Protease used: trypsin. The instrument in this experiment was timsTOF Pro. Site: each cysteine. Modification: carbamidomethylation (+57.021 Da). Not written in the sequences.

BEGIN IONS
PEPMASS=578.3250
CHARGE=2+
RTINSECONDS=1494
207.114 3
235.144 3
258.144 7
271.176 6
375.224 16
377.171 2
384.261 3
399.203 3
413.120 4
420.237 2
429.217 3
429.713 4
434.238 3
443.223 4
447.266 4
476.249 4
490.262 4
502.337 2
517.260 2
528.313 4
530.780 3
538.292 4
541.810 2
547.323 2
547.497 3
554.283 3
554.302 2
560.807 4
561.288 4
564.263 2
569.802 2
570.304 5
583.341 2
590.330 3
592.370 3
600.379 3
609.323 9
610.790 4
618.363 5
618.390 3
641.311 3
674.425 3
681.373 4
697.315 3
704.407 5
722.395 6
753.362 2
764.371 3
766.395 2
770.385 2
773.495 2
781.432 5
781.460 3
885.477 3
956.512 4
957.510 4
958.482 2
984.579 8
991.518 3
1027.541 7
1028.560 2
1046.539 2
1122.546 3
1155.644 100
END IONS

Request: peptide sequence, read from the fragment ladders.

The precursor m/z of 578.3250 at charge 2+ translates to a neutral mass of 1154.635 Da.

y series, C-terminal end first, starting from the mass of water plus a proton (19.018):
y ion 375.224: +356.206 = residues not identified by this step
y ion 538.292: +163.068 = Y
y ion 609.323: +71.031 = A
y ion 722.395: +113.072 = L/I
y ion 885.477: +163.082 = Y
y ion 956.512: +71.035 = A
y ion 1027.541: +71.029 = A
Gap between the last y ion and the whole peptide (MH+): 128.10 = K

From the N-terminus, the b series, with one proton (1.007) as its origin:
b ion 271.176: +270.169 = residues not identified by this step
b ion 434.238: +163.062 = Y
b ion 547.323: +113.085 = L/I
b ion 618.363: +71.040 = A
b ion 781.432: +163.069 = Y
How far from the last b ion to MH+ minus water? 356.20 = residues not identified by this step

What the steps support is KAAYLAY(356.206 Da); they leave the rest open. Each L may be isoleucine.

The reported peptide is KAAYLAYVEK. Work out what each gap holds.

356.206 Da is VEK, whose residues add up to 356.206.
Its calculated mass is 1154.634 Da, and the precursor gives 1154.635.

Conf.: near certain
Explained peaks: 1155.644 is precursor | 375.224 is y3 | 609.323 is y5 | 1027.541 is y9 | 258.144 is y2-H2O | 722.395 is y6 | 271.176 is b3 | 618.363 is b6 | 704.407 is y6-H2O | 781.432 is b7 | 538.292 is y4 | 957.510 is y8 13C | 956.512 is y8 | 885.477 is y7 | 434.238 is b4 | 991.518 is b9-H2O | 547.323 is b5 | 569.802 is precursor-NH3(2+)